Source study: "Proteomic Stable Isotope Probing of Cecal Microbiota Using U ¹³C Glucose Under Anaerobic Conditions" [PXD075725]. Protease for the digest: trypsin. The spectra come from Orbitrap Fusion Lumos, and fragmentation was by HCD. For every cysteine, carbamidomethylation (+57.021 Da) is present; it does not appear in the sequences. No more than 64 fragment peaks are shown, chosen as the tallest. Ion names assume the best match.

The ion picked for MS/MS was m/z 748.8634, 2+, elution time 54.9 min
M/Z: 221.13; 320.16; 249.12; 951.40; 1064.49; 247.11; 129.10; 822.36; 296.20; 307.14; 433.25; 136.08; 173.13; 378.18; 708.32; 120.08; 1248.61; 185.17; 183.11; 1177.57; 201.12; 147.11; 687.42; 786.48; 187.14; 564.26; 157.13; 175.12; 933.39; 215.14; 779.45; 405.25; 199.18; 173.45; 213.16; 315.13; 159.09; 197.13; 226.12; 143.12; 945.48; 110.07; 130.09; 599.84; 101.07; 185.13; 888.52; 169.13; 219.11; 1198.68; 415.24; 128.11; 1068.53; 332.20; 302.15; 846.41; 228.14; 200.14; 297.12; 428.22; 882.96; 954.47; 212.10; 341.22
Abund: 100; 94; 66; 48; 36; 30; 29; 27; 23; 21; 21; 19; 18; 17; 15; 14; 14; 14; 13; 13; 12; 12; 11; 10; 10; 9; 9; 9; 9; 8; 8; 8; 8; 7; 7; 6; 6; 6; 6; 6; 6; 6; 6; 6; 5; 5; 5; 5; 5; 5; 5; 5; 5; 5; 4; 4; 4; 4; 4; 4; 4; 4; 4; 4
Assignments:
147.11  y_1
307.14  y_2
378.18  y_3
564.26  y_4
708.32  y_6
822.36  y_7
951.40  y_8
1064.49  y_9
1177.57  y_10
1248.61  y_11
249.12  b_2
320.16  b_3
433.25  b_4
129.10  y_1-H2O
130.09  y_1-NH3
933.39  y_8-H2O
302.15  b_3-H2O
415.24  b_4-H2O
221.13  a_2
405.25  a_4
157.13  internal AL-CO
185.13  internal AL
219.11  internal FA
332.20  internal FAL
120.08  Imm-F
159.09  Imm-W
Interpretation: TFALIENGSWACK
Reliability: 0.99
Modifications: only the fixed ones; Molecular formula: C67H101N17O20S; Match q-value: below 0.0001; Observed mass: 1495.712 Da